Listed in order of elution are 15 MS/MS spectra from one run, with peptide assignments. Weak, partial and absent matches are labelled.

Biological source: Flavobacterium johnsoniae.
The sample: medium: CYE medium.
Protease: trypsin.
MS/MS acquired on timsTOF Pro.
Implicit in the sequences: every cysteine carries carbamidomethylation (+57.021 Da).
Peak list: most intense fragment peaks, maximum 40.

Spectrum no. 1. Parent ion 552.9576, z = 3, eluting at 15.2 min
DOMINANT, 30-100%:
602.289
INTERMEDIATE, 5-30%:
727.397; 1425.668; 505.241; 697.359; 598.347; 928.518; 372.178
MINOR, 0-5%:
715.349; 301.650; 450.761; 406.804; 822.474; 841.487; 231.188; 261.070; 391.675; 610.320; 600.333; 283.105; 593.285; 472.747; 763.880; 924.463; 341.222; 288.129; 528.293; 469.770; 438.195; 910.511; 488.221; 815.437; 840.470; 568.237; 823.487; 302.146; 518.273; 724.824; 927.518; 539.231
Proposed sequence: LVQKEEISQPSENR, 99%
PTMs: none
Calculated monoisotopic mass: 1655.8479 Da
Matched intensity: 61%
Organism: Flavobacterium johnsoniae
Annotation: 602.289 is y(5), 727.397 is b(6), 505.241 is y(4), 598.347 is b(5), 372.178 is internal EEI, 301.650 is y(5)++, 822.474 is b(7)-H2O, 763.880 is y(13)-NH3++, 341.222 is b(3), 528.293 is b(9)++, 840.470 is b(7), 927.518 is b(8)

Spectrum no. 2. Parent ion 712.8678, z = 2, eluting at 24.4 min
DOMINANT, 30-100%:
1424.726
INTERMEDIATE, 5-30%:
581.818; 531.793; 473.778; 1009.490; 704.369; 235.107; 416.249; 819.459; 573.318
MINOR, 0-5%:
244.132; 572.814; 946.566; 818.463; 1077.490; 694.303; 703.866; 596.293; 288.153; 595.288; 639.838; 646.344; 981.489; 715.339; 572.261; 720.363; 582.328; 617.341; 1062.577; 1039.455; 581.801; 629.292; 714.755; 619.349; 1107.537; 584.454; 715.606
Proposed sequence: FDTN(+0.98)KSTLTPTAK, 80%
Annotation: 1424.726 is parent, 581.818 is y(11)++, 473.778 is y(9)++, 1009.490 is b(9), 235.107 is a(2), 416.249 is y(4), 573.318 is y(11)-H2O++ isotope, 572.814 is y(11)-H2O++, 946.566 is y(9), 818.463 is y(8), 694.303 is b(6), 703.866 is parent-H2O++, 595.288 is b(11)-H2O++, 981.489 is a(9)

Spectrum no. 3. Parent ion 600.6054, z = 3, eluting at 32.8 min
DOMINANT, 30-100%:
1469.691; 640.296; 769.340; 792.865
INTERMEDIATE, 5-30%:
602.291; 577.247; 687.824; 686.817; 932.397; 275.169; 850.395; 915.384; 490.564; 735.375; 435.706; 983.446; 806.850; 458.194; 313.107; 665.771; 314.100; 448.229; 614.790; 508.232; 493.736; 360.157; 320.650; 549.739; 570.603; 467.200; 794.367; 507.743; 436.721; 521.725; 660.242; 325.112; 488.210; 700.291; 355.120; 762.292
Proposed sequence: TNDPFDKNVQ(+0.98)YDSAGK, 85%
PTMs: deamidation on Q10
Calculated monoisotopic mass: 1798.8010 Da
Matched intensity: 60%
Organism: Flavobacterium johnsoniae
Annotation: 1469.691 is y(13), 640.296 is y(6), 769.340 is y(7), 792.865 is y(14)++, 602.291 is internal PFDKN, 686.817 is y(12)++, 932.397 is b(8), 275.169 is y(3), 850.395 is y(8)-H2O, 915.384 is b(8)-NH3, 458.194 is b(8)-NH3++, 314.100 is b(3)-NH3, 360.157 is internal DPF, 320.650 is y(6)++

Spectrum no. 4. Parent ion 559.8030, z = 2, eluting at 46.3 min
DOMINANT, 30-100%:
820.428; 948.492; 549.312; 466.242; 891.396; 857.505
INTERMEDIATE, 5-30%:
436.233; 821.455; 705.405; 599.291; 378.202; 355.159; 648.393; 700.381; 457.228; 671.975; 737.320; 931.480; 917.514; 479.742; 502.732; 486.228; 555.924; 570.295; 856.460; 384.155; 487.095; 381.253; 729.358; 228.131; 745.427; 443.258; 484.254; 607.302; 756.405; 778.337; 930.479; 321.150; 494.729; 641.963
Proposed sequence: AVQN(+0.98)GVINFR, 99%
PTMs: deamidation on N4
Calculated monoisotopic mass: 1117.5880 Da
Matched intensity: 47%
Organism: Flavobacterium johnsoniae
Annotation: 820.428 is y(7), 948.492 is y(8), 549.312 is y(4), 466.242 is y(8)-NH3++, 436.233 is y(3), 705.405 is y(6), 648.393 is y(5), 931.480 is y(8)-NH3, 570.295 is b(6)

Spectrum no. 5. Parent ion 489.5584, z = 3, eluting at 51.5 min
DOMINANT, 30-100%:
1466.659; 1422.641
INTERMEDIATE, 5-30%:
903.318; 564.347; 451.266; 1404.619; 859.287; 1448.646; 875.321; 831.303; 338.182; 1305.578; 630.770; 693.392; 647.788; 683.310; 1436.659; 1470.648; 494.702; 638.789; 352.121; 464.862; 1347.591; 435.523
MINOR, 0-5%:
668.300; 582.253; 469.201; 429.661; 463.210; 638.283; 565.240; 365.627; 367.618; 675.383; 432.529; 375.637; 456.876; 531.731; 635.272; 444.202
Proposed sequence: TANQYASELIYR plus a calcium ion in place of two protons (+37.947 Da), site not determined, 40%
Annotation: 1466.659 is parent, 903.318 is b(8), 564.347 is y(4), 451.266 is y(3), 875.321 is a(8), 338.182 is y(2), 647.788 is y(10)++, 683.310 is y(11)++, 638.789 is y(10)-H2O++, 1347.591 is y(11)-H2O, 582.253 is y(9)-NH3++

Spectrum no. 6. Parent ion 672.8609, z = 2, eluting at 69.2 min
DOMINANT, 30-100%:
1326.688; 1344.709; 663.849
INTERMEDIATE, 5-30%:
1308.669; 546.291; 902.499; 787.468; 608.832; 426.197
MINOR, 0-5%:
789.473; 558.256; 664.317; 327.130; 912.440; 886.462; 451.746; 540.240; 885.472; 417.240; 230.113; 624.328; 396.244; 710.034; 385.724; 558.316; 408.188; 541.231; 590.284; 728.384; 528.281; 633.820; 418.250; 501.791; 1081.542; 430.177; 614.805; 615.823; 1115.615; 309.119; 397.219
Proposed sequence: QTNVDIKELER, 99%
PTMs: none
Calculated monoisotopic mass: 1343.7045 Da
Matched intensity: 57%
Organism: Flavobacterium johnsoniae
Annotation: 1344.709 is parent, 663.849 is parent-H2O++, 546.291 is y(4), 902.499 is y(7), 787.468 is y(6), 608.832 is y(10)++, 426.197 is b(4)-NH3, 558.256 is b(5), 327.130 is b(3)-NH3, 451.746 is y(7)++, 540.240 is b(5)-H2O, 885.472 is y(7)-NH3, 417.240 is y(3), 230.113 is b(2), 385.724 is y(6)-NH3++, 558.316 is y(9)++, 541.231 is b(5)-NH3, 528.281 is y(4)-H2O, 1115.615 is y(9)

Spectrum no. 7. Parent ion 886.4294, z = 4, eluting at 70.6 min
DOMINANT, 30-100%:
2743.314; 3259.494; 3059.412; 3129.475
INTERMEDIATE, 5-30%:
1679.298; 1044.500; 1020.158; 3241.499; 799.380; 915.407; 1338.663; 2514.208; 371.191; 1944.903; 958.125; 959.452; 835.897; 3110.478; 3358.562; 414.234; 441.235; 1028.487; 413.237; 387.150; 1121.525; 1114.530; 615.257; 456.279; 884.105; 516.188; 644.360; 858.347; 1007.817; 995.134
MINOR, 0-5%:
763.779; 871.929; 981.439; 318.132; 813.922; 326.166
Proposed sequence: ALVEAGEEPTETEIKPIVGCEFNICENHLDK as its M+1 isotope, 90%
PTMs: only the fixed ones
Calculated monoisotopic mass: 3540.6753 Da
Matched intensity: 50%
Organism: Flavobacterium johnsoniae
Annotation: 2743.314 is y(23), 3129.475 is y(27), 1679.298 is y(29)++, 1020.158 is y(26)+++, 3241.499 is y(28)-NH3, 799.380 is b(8), 915.407 is y(7), 2514.208 is b(23), 1944.903 is y(16), 958.125 is y(24)+++, 1028.487 is y(8), 413.237 is b(4), 387.150 is internal EAGE

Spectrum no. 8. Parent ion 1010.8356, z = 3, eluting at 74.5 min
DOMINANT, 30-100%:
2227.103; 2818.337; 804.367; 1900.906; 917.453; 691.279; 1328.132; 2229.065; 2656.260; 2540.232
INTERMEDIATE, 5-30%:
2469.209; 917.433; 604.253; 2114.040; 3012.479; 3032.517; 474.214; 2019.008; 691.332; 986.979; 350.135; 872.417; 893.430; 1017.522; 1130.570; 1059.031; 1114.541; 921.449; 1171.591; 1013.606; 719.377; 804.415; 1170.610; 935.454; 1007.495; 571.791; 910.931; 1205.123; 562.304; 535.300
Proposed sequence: VLYDAEISQIHQSVTDTNVILSMDNS(-18.01)R, 20%; alternatively VLYDAEISQIHQSVTDTNVILSMD(-18.01)NSR, 15%
Annotation (top candidate): 2227.103 is b(20), 2818.337 is y(25), 804.367 is y(7), 1900.906 is b(17), 917.453 is y(8), 691.279 is y(6), 1328.132 is y(24)++, 2656.260 is b(24)-NH3, 2540.232 is y(23), 2469.209 is y(22), 604.253 is y(5), 2114.040 is b(19), 691.332 is b(6), 350.135 is internal YDA, 872.417 is y(16)-H2O++, 1130.570 is y(10), 804.415 is b(7), 1170.610 is b(21)++, 1205.123 is b(22)-H2O++

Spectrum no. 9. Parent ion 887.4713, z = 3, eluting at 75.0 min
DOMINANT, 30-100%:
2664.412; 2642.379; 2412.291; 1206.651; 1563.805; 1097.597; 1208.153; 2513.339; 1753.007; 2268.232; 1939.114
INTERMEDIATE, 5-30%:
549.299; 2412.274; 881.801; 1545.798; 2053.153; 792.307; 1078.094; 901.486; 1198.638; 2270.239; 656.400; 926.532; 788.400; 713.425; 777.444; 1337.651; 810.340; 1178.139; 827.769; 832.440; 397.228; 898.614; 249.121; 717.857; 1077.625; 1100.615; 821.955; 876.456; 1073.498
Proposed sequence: FTGSNTNSVISEVKVPVLCVPVDAK, 90%
PTMs: only the fixed ones
Calculated monoisotopic mass: 2659.3891 Da
Matched intensity: 49%
Organism: Flavobacterium johnsoniae
Annotation: 1206.651 is y(23)++, 1563.805 is b(15), 1097.597 is y(10), 2513.339 is y(24), 1753.007 is y(16), 2268.232 is y(21), 1939.114 is y(18), 549.299 is y(10)++, 2412.274 is y(23), 881.801 is parent-NH3+++, 1545.798 is b(15)-H2O, 2053.153 is y(19), 792.307 is b(8)-NH3, 901.486 is y(8), 926.532 is y(17)++, 788.400 is y(7), 1178.139 is y(22)++, 249.121 is b(2)

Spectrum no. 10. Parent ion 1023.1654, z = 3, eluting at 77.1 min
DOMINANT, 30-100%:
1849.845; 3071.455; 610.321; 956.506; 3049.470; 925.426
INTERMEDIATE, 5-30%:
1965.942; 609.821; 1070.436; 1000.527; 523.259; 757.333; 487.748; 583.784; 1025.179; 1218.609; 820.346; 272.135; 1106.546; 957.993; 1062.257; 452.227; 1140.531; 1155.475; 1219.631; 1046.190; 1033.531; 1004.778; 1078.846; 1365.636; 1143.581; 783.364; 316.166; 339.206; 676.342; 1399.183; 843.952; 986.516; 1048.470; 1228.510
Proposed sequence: DRFSIGINAMLPIQQN(+0.98)LSNGNMEANYR, 30%; alternatively DRFSIGINAMLPIQQ(+0.98)NLSNGNMEANYR, 20%; alternatively DRFSIGINAMLPIQ(+0.98)QNLSNGNMEANYR, 15%; alternatively DRFSIGINAMLPIQQNLSN(+0.98)GNMEANYR, 10%
Annotation (top candidate): 1849.845 is y(16), 956.506 is b(9)-H2O, 925.426 is y(16)++, 609.821 is b(11)++, 1000.527 is b(18)++, 523.259 is y(4), 487.748 is b(9)++, 1218.609 is b(11), 820.346 is y(14)++, 272.135 is b(2), 452.227 is y(3), 1155.475 is y(10), 1365.636 is b(25)++, 316.166 is internal AML, 676.342 is b(6)

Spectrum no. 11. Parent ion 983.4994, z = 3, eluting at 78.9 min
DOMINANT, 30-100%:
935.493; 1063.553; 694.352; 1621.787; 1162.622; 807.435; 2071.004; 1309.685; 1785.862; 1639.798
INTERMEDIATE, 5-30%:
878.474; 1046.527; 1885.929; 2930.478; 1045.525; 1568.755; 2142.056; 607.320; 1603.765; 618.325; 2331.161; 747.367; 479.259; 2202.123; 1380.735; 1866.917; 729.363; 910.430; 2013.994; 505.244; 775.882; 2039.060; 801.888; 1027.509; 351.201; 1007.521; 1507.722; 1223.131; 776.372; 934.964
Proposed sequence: SNTTLTFEDFRTEVLNDYRIAVTSR, 25%; alternatively NGRLLEAFQQAYTEYERAIQNGFTK as its M+1 isotope, 10%; alternatively NGRLLEAFQQAYTEYER(+0.98)AIQNGFTK, 5%
Annotation (top candidate): 1063.553 is y(9)-NH3, 2331.161 is y(19), 747.367 is b(7)-H2O, 934.964 is b(16)++

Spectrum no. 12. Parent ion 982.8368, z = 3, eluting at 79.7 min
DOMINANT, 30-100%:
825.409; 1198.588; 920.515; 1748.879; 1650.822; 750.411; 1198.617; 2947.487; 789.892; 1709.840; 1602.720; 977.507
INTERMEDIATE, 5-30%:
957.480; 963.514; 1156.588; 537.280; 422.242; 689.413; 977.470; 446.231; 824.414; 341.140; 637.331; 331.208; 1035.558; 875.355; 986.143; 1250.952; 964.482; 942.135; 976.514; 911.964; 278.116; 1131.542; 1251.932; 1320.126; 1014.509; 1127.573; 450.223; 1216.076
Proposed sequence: NYAVIKPTVNSDFEAVYN(+0.98)GILTNFQK, 90%
PTMs: deamidation on N18
Calculated monoisotopic mass: 2945.4811 Da
Matched intensity: 38%
Annotation: 825.409 is b(15)++, 920.515 is y(8), 1748.879 is b(16), 750.411 is y(6), 1198.617 is y(10), 789.892 is b(14)++, 422.242 is y(3), 637.331 is y(5), 1035.558 is y(9), 278.116 is b(2)

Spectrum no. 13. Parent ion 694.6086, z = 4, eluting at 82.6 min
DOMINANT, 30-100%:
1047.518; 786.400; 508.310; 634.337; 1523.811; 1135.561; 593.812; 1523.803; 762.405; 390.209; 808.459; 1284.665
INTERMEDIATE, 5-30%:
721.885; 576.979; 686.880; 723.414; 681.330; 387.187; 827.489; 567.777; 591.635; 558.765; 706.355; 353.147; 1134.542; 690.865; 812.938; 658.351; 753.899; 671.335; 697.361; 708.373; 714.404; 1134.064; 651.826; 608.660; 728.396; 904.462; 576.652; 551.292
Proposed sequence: EKESELKVN(+0.98)QVGLSVSGGFDYFITK, 40%; alternatively EKESELKVNQ(+0.98)VGLSVSGGFDYFITK, 35%; alternatively EKESELKVNQVGLSVSGGFDYFITK as its M+1 isotope, 10%
Annotation (top candidate): 1047.518 is y(9), 786.400 is y(6), 508.310 is y(4), 634.337 is b(11)-H2O++, 593.812 is b(10)++, 576.979 is b(16)+++, 387.187 is b(3), 567.777 is y(10)++, 558.765 is y(10)-H2O++, 1134.542 is y(10), 812.938 is b(15)-NH3++, 708.373 is y(13)-H2O++, 651.826 is y(12)-H2O++, 728.396 is b(13)++

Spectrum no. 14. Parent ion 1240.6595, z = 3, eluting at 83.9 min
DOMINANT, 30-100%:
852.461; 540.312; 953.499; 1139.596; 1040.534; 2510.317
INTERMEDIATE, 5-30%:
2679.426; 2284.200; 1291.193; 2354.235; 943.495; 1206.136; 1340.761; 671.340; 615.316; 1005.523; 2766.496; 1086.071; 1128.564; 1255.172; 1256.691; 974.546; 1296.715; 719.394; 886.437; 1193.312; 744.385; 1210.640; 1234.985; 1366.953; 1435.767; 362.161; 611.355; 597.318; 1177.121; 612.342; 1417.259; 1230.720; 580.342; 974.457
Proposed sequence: IDMAAIQQTGVSSIDQLLVGQIAGVAVSTPSGAPGAPAK as its M+1 isotope, 65%; alternatively IDMAAIQQTGVSSIDQ(+0.98)LLVGQIAGVAVSTPSGAPGAPAK, 15%
Annotation (top candidate): 852.461 is y(10), 540.312 is y(6), 953.499 is y(11), 1139.596 is y(13), 1040.534 is y(12), 2679.426 is b(27), 615.316 is b(6), 2766.496 is b(28), 1128.564 is b(11), 974.546 is y(22)++, 719.394 is y(17)++, 1210.640 is y(14), 611.355 is y(7), 597.318 is b(6)-H2O

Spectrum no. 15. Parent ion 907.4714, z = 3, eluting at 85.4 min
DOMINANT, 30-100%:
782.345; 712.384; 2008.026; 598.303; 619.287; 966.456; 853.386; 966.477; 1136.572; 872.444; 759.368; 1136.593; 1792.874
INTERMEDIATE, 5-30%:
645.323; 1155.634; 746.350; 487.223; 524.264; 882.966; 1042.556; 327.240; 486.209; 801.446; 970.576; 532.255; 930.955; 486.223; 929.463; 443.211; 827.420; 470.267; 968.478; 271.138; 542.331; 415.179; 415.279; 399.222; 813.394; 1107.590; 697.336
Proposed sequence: GIEADLIPFTVAENIGIIAYSPMER as its M+1 isotope, 85%
PTMs: none
Calculated monoisotopic mass: 2718.3939 Da
Matched intensity: 44%
Organism: Flavobacterium johnsoniae
Annotation: 782.345 is y(6), 712.384 is b(7), 2008.026 is y(18), 619.287 is y(5), 853.386 is y(7), 966.477 is y(8), 1136.572 is y(10), 645.323 is internal PFTVAE, 532.255 is y(4), 486.223 is b(5)